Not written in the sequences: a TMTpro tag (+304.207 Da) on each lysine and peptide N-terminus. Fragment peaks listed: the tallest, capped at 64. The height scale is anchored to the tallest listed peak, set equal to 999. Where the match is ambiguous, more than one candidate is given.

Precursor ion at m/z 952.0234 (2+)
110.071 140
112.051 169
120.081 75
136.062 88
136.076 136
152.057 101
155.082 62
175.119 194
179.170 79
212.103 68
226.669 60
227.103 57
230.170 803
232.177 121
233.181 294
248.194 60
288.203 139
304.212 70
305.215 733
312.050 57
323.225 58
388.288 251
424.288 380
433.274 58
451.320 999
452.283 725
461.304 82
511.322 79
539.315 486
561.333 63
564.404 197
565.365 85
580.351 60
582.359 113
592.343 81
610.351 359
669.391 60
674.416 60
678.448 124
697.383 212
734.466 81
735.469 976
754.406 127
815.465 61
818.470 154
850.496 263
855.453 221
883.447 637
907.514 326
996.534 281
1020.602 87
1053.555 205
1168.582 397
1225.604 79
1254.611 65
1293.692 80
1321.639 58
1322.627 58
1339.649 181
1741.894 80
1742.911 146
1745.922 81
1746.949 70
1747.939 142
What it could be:
* FSASGELGN[Deamidated]GNIK 99%
Modifications: deamidation on N9; Formula: C71[13C]14H137N17[15N]4O27; From protein: Proliferating cell nuclear antigen (PCNA, P12004); Taxon: Homo sapiens
Annotated peaks: 120.08: F immonium, 305.22: cleaved tag, 424.29: a1, 451.32: y1, 452.28: b1, 511.32: a2, 539.32: b2, 564.40: y2, 582.36: a3, 592.34: b3-H2O, 610.35: b3, 669.39: a4, 678.45: y3, 697.38: b4, 735.47: y4, 754.41: b5, 850.50: y5, 855.45: a6, 883.45: b6, 907.51: y6, 996.53: b7, 1020.60: y7, 1053.56: b8, 1168.58: b9, 1225.60: b10, 1293.69: y10, 1321.64: b11-H2O, 1322.63: b11-NH3, 1339.65: b11

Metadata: Source organism: Homo sapiens. Sample conditions: strain: LNCaP; material: nuclear lysate. Proteolytic enzyme: trypsin. Run on Orbitrap Exploris 480, fragmented with HCD.